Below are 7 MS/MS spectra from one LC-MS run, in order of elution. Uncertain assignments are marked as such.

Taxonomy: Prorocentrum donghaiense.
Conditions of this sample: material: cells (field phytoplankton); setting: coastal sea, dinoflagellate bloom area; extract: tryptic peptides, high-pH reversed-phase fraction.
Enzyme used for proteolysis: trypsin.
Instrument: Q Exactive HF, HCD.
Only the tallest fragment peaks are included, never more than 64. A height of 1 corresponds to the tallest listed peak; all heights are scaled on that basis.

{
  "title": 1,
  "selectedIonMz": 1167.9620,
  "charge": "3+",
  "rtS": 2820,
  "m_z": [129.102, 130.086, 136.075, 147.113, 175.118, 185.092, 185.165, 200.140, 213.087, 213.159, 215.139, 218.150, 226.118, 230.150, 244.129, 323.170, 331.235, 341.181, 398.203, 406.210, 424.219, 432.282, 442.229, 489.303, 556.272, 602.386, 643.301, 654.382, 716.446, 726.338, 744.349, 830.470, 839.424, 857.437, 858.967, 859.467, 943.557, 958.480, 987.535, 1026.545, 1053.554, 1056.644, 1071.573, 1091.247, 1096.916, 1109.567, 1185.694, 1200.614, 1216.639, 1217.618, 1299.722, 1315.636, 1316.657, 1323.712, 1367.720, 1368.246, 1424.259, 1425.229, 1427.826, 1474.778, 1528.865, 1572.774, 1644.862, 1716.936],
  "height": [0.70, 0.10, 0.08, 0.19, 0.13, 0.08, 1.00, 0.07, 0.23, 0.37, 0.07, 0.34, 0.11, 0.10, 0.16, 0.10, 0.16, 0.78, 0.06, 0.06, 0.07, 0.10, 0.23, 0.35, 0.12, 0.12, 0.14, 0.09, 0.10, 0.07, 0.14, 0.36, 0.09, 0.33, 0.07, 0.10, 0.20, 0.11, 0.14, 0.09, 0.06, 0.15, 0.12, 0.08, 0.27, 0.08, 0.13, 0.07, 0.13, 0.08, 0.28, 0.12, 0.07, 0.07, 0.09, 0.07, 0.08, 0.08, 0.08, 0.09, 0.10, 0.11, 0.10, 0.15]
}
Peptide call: IVPDKTNSTITIEDSGIGMTKNELINNLGTIAK selected as M+1
Certainty: 99%
Next best: none found
Molecular formula: C150H258N40O53S | Matched intensity: 74% | Cleavages seen: 21 of 32
Ion assignments: 185.165 -> a2, 341.181 -> internal PDK, 129.102 -> y1-18, 213.159 -> b2, 830.470 -> y8, 489.303 -> y5, 218.150 -> y2, 1299.722 -> y12, 213.087 -> internal PD, 442.229 -> internal PDKT, 943.557 -> y9, 147.113 -> y1, 331.235 -> y3, 244.129 -> internal DK, 1056.644 -> y10, 1716.936 -> y16, 643.301 -> internal PDKTNS, 987.535 -> y19^2, 1185.694 -> y11, 1216.639 -> y23^2, 556.272 -> internal PDKTN, 602.386 -> y6, 1528.865 -> y14, 1644.862 -> y31^2, 432.282 -> y4, 230.150 -> internal KT, 859.467 -> y16^2 M+1, 130.086 -> y1-17, 1474.778 -> y28^2, 654.382 -> b6, 185.092 -> internal PD-28, 1109.567 -> y21^2, 1424.259 -> y27^2, 1427.826 -> y13, 215.139 -> internal TI, 858.967 -> y16^2, 1323.712 -> y25^2, 200.140 -> y2-18

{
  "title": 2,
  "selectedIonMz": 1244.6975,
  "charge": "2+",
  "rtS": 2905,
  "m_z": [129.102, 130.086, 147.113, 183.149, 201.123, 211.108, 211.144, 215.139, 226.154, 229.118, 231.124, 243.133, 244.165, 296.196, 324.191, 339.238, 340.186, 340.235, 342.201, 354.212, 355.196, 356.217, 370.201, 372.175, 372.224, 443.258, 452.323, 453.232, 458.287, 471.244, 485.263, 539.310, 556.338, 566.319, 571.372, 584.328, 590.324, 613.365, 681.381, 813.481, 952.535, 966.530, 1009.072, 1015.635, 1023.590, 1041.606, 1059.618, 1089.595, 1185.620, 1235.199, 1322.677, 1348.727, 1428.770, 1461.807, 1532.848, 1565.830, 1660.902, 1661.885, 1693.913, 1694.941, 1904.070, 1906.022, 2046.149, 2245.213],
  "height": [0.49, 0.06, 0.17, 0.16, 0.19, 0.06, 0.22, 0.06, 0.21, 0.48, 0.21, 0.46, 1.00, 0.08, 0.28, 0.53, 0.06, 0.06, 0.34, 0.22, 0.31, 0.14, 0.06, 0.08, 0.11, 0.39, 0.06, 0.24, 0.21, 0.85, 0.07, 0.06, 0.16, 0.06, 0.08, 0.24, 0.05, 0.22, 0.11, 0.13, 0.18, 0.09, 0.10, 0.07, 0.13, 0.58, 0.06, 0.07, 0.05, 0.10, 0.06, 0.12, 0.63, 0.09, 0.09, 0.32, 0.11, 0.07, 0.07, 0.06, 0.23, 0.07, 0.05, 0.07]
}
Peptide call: EVIELPIKHPEIFESLGIAQPK selected as M+1
Certainty: 99%
Next best: none found
Molecular formula: C116H187N27O33 | Matched intensity: 83% | Cleavages seen: 16 of 21 | Protein: AAA+ ATPase domain-containing protein (PCOR1329_LOCUS61818, A0ABN9VZQ6) | Residues: 153-174
Ion assignments: 244.165 -> y2, 471.244 -> b4, 1428.770 -> y13, 1041.606 -> b9-18, 339.238 -> internal PIK, 129.102 -> y1-18, 229.118 -> b2, 243.133 -> internal IE, 443.258 -> y4, 342.201 -> b3, 1565.830 -> y14, 355.196 -> y3-17, 324.191 -> b3-18, 584.328 -> b5, 453.232 -> b4-18, 1904.070 -> y17, 211.144 -> internal LP, 613.365 -> y6, 354.212 -> y3-18, 226.154 -> y2-18, 201.123 -> a2, 952.535 -> y17^2, 147.113 -> y1, 183.149 -> internal LP-28, 356.217 -> internal IEL, 813.481 -> y8, 372.224 -> y3, 681.381 -> b6, 1235.199 -> prec-18^2, 1009.072 -> y18^2, 966.530 -> b17^2, 1693.913 -> y15, 1089.595 -> y10, 1059.618 -> b9, 130.086 -> y1-17, 340.186 -> internal ELP, 566.319 -> b5-18, 452.323 -> internal LPIK, 211.108 -> b2-18, 215.139 -> internal IE-28

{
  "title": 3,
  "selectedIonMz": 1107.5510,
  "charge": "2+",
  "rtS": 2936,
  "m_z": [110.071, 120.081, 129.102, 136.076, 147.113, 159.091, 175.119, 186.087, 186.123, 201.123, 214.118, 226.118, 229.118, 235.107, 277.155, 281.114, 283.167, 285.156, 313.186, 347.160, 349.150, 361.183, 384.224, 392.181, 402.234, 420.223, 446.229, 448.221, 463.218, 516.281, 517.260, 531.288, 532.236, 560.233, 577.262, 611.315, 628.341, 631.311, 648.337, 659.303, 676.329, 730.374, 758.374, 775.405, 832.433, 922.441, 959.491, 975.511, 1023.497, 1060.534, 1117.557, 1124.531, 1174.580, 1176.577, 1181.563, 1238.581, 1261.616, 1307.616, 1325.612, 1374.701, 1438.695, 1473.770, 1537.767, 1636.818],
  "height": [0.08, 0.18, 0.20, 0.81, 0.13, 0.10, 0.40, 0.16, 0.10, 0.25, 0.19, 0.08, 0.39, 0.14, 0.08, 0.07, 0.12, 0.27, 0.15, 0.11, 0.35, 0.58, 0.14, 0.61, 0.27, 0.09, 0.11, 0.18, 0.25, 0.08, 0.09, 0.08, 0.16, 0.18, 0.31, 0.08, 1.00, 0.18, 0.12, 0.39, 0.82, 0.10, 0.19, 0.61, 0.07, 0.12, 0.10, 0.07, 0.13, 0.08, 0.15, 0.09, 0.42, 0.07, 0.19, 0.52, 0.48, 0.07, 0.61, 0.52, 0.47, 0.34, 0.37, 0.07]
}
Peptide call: DLYANVVLSGGTTM[Oxidation]FPGIGER selected as M+1
Certainty: 99%
Next best: none found
Molecular formula: C97H153N25O32S | Matched intensity: 87% | Cleavages seen: 17 of 20
Ion assignments: 628.341 -> y6, 676.329 -> b6, 136.076 -> Imm-Y, 775.405 -> b7, 1325.612 -> y13, 392.181 -> b3, 361.183 -> y3, 1374.701 -> y14-64, 1238.581 -> y12, 1261.616 -> y13-64, 1438.695 -> b14, 1174.580 -> y12-64, 175.119 -> y1, 229.118 -> b2, 659.303 -> b6-17, 1537.767 -> y15, 349.150 -> internal YAN, 1473.770 -> y15-64, 577.262 -> b5, 285.156 -> internal ANV, 463.218 -> b4, 201.123 -> a2, 214.118 -> internal NV, 758.374 -> b7-17, 1181.563 -> y11, 448.221 -> internal YANV, 560.233 -> b5-17, 120.081 -> Imm-F, 186.087 -> internal AN, 313.186 -> internal NVV, 1117.557 -> y11-64, 384.224 -> internal ANVV, 235.107 -> internal YA, 1023.497 -> y9, 648.337 -> a6, 922.441 -> y8, 186.123 -> internal NV-28, 959.491 -> y9-64, 1124.531 -> y10, 277.155 -> internal LY, 611.315 -> y6-17, 531.288 -> y5, 1060.534 -> y10-64, 1636.818 -> y16, 975.511 -> b9, 1307.616 -> y13-18

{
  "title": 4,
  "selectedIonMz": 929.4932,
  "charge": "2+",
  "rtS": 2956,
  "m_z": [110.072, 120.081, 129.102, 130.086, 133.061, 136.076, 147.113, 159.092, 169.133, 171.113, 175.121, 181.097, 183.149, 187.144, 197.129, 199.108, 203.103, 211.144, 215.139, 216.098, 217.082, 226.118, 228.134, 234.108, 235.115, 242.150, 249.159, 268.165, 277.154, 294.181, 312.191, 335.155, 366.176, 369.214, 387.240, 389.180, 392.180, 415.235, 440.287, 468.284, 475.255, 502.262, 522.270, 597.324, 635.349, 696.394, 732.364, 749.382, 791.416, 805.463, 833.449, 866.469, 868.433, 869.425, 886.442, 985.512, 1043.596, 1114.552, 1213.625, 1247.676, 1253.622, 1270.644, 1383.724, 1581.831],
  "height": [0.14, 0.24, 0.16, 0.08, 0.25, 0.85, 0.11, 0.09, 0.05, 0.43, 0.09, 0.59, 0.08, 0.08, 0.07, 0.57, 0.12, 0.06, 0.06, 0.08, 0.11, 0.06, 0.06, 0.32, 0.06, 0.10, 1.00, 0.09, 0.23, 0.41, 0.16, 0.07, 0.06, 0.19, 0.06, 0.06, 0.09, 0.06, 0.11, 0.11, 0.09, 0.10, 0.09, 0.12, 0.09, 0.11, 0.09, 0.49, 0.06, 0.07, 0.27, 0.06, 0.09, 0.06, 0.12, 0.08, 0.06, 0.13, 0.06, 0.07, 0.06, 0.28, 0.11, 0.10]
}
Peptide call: YIPTLGVEVHPLGFTTN
Certainty: 99%
Next best: none found
Molecular formula: C87H132N20O25 | Mass error: +2.5 ppm | Matched intensity: 79% | Cleavages seen: 11 of 16 | Protein: GTP-binding nuclear protein (PCOR1329_LOCUS83399, A0ABN9YB24) | Residues: 34-50 | Termini: one end was not made by the enzyme
Ion assignments: 249.159 -> a2, 136.076 -> Imm-Y, 181.097 -> internal PT-18, 199.108 -> internal PT, 749.382 -> y7, 171.113 -> internal LG, 294.181 -> internal IPT-18, 234.108 -> y2, 1270.644 -> y12, 133.061 -> y1, 120.081 -> Imm-F, 277.154 -> b2, 369.214 -> internal PTLG, 312.191 -> internal IPT, 110.072 -> Imm-H, 1114.552 -> y10, 886.442 -> y8, 597.324 -> internal PTLGVE, 203.103 -> internal TT, 468.284 -> internal PTLGV, 1383.724 -> y13, 217.082 -> y2-17, 1581.831 -> y15, 268.165 -> internal PLG, 868.433 -> y8-18, 475.255 -> b4, 985.512 -> y9, 216.098 -> y2-18, 183.149 -> internal IP-28, 187.144 -> internal TL-28, 197.129 -> internal TL-18, 335.155 -> y3, 1253.622 -> y12-17, 1213.625 -> y11, 366.176 -> internal EVH, 215.139 -> internal TL, 415.235 -> internal PLGF, 791.416 -> y15^2, 211.144 -> internal IP

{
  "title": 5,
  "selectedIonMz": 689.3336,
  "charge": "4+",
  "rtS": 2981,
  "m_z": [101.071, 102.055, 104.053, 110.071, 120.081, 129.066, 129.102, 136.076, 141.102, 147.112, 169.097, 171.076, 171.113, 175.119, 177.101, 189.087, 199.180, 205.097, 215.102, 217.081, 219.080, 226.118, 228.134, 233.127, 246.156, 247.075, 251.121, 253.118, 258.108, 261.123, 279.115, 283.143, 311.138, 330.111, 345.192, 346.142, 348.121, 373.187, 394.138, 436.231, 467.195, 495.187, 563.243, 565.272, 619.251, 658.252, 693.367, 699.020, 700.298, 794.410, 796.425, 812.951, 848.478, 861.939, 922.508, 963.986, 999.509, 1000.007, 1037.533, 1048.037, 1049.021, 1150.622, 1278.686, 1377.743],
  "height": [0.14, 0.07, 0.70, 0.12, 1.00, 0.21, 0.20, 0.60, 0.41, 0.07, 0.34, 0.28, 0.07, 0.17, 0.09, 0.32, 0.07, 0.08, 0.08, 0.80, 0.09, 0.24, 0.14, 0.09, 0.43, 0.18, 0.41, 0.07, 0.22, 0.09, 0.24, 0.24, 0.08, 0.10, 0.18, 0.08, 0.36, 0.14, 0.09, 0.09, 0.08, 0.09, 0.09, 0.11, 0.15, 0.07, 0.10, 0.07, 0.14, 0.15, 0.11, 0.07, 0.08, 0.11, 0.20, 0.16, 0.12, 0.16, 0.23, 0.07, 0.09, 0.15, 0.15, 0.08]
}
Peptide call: TDMFYPAGFMDVVQIDKTKENFR selected as M+2
Certainty: 99%
Next best: none found
Molecular formula: C124H186N30O37S2 | Matched intensity: 81% | Cleavages seen: 18 of 22 | Protein: 40S ribosomal protein S4 (PCOR1329_LOCUS21485, A0ABN9RRE6) | Residues: 78-100
Ion assignments: 120.081 -> Imm-F, 217.081 -> b2, 104.053 -> Imm-M, 136.076 -> Imm-Y, 251.121 -> internal MF-28, 141.102 -> internal PA-28, 348.121 -> b3, 169.097 -> internal PA, 189.087 -> a2, 279.115 -> internal MF, 283.143 -> y4^2, 226.118 -> internal PAG, 1037.533 -> y8, 129.066 -> internal AG, 922.508 -> y7, 247.075 -> internal DM, 175.119 -> y1, 1000.007 -> y17^2 M+1, 963.986 -> y16^2, 794.410 -> y6, 1150.622 -> y9, 619.251 -> internal PAGFMD, 1278.686 -> y10, 101.071 -> Imm-Q, 373.187 -> internal PAGF, 228.134 -> internal VQ, 999.509 -> y17^2, 565.272 -> y4, 796.425 -> y13^2, 861.939 -> y14^2, 693.367 -> y5, 330.111 -> b3-18, 436.231 -> y3, 261.123 -> internal YP, 219.080 -> internal DM-28, 177.101 -> internal GF-28, 233.127 -> internal YP-28, 495.187 -> b4, 215.102 -> internal DV, 205.097 -> internal GF, 467.195 -> a4, 346.142 -> internal MDV, 1377.743 -> y11, 311.138 -> internal FY, 658.252 -> b5, 1048.037 -> y18^2, 699.020 -> y18^3, 102.055 -> Imm-E

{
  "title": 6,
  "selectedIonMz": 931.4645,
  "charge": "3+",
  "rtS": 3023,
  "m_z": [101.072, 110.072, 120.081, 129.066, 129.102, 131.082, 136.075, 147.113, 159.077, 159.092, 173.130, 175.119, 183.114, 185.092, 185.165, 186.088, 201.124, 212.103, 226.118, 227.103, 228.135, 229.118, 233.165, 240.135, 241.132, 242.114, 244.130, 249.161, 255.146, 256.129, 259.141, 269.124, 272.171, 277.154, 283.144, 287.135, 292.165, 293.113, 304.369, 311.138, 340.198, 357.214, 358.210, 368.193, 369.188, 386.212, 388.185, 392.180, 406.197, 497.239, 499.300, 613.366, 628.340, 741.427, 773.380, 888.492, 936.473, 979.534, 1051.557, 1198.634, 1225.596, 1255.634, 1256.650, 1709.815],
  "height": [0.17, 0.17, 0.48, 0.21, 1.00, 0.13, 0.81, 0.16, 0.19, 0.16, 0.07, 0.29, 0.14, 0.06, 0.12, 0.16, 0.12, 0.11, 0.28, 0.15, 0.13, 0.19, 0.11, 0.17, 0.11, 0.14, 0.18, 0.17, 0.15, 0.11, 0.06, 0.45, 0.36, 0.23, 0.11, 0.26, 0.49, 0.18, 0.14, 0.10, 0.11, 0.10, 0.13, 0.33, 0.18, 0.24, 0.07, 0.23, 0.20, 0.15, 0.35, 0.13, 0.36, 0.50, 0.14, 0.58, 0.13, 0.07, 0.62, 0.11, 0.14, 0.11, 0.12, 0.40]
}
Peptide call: GAGTVEYLYKPENNGFYFLELNPR selected as M+1
Certainty: 98%
Next best: none found
Molecular formula: C130H187N31O38 | Matched intensity: 73% | Cleavages seen: 14 of 23 | Protein: Acetyl-CoA carboxylase (PCOR1329_LOCUS72362, A0ABN9X0Q4) | Residues: 313-336
Ion assignments: 136.075 -> Imm-Y, 1051.557 -> y8, 888.492 -> y7, 741.427 -> y6, 292.165 -> internal YK, 120.081 -> Imm-F, 269.124 -> b4-18, 1709.815 -> y14, 272.171 -> y2, 628.340 -> y5, 499.300 -> y4, 368.193 -> b5-18, 175.119 -> y1, 287.135 -> b4, 386.212 -> y3, 392.180 -> internal VEY, 277.154 -> internal YL, 129.066 -> b2, 406.197 -> internal EYL, 229.118 -> internal VE, 159.077 -> internal GT, 369.188 -> y3-17, 293.113 -> internal EY, 249.161 -> internal YL-28, 101.072 -> a2, 186.088 -> b3, 255.146 -> y2-17, 227.103 -> internal PE, 497.239 -> b6-18, 773.380 -> b8-18, 183.114 -> internal TV-18, 131.082 -> internal GT-28, 228.135 -> internal LN, 201.124 -> internal TV, 212.103 -> internal NP, 283.144 -> internal FY-28, 1255.634 -> y10, 1198.634 -> y9, 311.138 -> internal FY, 388.185 -> internal EYL-18, 173.130 -> internal TV-28, 259.141 -> a4

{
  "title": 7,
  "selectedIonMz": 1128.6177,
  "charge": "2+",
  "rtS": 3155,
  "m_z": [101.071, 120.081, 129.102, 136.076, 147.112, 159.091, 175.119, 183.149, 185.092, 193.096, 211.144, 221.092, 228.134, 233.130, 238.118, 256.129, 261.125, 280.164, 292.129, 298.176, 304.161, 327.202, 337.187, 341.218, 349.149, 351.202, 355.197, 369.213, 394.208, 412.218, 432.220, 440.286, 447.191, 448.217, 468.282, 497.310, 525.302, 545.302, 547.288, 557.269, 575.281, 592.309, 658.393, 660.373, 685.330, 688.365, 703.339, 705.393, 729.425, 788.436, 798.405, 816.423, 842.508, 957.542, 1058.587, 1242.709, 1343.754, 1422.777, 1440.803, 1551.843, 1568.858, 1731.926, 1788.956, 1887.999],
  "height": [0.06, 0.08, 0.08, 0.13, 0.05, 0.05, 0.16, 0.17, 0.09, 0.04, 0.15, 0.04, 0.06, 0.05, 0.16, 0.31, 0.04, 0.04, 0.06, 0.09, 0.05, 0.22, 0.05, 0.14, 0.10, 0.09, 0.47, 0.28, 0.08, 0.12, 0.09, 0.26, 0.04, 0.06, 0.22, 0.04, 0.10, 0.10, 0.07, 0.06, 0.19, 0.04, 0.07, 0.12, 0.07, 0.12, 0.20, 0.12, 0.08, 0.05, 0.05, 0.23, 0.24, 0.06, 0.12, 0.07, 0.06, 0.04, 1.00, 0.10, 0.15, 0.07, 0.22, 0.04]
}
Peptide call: IPSAVGYQPTLATDLALLQER
Certainty: 75%
Next best: another sequence or form (25%)
Ion assignments: 1440.803 -> y13, 355.197 -> internal PSAV, 256.129 -> internal PSA, 369.213 -> b4, 440.286 -> a5, 842.508 -> y7, 816.423 -> b8, 1788.956 -> y16, 468.282 -> b5, 575.281 -> internal PSAVGY, 183.149 -> a2, 238.118 -> internal PSA-18, 175.119 -> y1, 1568.858 -> y14, 211.144 -> b2, 341.218 -> a4, 136.076 -> Imm-Y, 1058.587 -> y9, 660.373 -> a7, 688.365 -> b7, 412.218 -> internal PSAVG, 349.149 -> internal GYQ, 525.302 -> b6, 1551.843 -> y14-17, 545.302 -> y4, 432.220 -> y3, 351.202 -> b4-18, 185.092 -> internal PS, 298.176 -> b3, 729.425 -> y6, 1242.709 -> y11, 658.393 -> y5, 1731.926 -> y15, 292.129 -> internal YQ, 101.071 -> Imm-Q, 1343.754 -> y12, 957.542 -> y8, 228.134 -> internal AVG, 448.217 -> internal VGYQ, 304.161 -> y2, 798.405 -> b8-18, 193.096 -> internal GY-28, 280.164 -> b3-18, 497.310 -> a6, 221.092 -> internal GY, 1887.999 -> y17